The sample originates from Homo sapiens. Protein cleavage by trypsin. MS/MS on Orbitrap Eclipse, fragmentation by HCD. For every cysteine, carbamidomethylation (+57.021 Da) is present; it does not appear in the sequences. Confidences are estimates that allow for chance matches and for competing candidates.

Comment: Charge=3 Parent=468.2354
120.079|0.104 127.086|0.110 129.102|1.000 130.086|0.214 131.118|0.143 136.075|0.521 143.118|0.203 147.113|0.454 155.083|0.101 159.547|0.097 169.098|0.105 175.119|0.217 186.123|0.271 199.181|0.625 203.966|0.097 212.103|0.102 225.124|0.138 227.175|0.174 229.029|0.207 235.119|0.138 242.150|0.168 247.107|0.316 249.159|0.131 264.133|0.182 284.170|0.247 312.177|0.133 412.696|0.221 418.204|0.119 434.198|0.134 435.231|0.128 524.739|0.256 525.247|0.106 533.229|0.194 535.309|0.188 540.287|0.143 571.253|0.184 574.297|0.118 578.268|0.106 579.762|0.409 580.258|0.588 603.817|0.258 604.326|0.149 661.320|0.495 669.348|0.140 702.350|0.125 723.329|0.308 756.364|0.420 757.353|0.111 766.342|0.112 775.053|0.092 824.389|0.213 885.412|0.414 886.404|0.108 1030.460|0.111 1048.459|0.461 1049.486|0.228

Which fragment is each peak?
147.11 -> y1, 284.17 -> y2, 540.29 -> y4, 756.36 -> y6, 885.41 -> y7, 1048.46 -> y8, 524.74 -> y8++, 227.18 -> b2, 129.10 -> y1-H2O, 130.09 -> y1-NH3, 434.20 -> y7-H2O++, 1030.46 -> y8-H2O, 579.76 -> y9-H2O++, 580.26 -> y9-NH3++, 199.18 -> a2, 242.15 -> int(LQ), 136.08 -> immonium Y

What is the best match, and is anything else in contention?
ILQYESEQQHK
Confidence: confident